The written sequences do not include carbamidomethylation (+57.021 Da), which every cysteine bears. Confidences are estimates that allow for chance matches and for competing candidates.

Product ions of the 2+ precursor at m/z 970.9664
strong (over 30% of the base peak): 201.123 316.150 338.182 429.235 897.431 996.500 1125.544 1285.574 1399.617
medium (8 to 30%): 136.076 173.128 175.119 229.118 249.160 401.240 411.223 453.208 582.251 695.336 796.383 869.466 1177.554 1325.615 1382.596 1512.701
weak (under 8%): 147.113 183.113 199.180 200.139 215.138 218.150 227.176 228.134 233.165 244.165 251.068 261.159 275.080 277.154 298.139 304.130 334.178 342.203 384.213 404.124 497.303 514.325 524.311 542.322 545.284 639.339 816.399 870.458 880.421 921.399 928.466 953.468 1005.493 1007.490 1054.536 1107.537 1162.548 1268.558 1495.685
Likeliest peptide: SLDLLNCEVTTIEDYR
Match probability: 99%
Modifications: only the fixed ones
Formula: C82H133N21O31S
Calculated monoisotopic mass: 1939.9197 Da
Precursor error: -0.8 ppm
Matched intensity: 85%
Bond coverage: 14 of 15
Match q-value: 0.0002
Observed mass: 1939.918 Da
Explained peaks:
y_1: 175.119
y_2: 338.182
y_3: 453.208
y_4: 582.251
y_5: 695.336
y_6: 796.383
y_7: 897.431
y_8: 996.500
y_9: 1125.544
y_10: 1285.574
y_11: 1399.617
y_12: 1512.701
b_2: 201.123
b_3: 316.150
b_4: 429.235
b_5: 542.322
b_7: 816.399
y_9-H2O: 1107.537
y_10-NH3: 1268.558
y_11-NH3: 1382.596
y_12-NH3: 1495.685
b_2-H2O: 183.113
b_3-H2O: 298.139
b_4-H2O: 411.223
b_5-H2O: 524.311
b_6-NH3: 639.339
a_2: 173.128
a_4: 401.240
a_5: 514.325
internal LL-CO: 199.180
internal LN-CO: 200.139
internal TI: 215.138
internal LL: 227.176
internal LN: 228.134
internal LD: 229.118
internal NC: 275.080
internal LDL: 342.203
internal NCE: 404.124
imm. Y: 136.076

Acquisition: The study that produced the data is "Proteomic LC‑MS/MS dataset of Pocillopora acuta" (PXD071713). The sample was prepared from Pocillopora acuta. The study asks which coral proteins change at the onset of metamorphosis, from swimming planula to the metamorphosis-committed settler (stage 4). Pools of larvae from distinct brooding Pocillopora acuta parent colonies were sampled at both stages to consider maternal carry-over effects. Experimental condition: material: whole larvae (pool of 10); time: planula larva. Digested with trypsin. Instrument and fragmentation method: Q Exactive HF, HCD.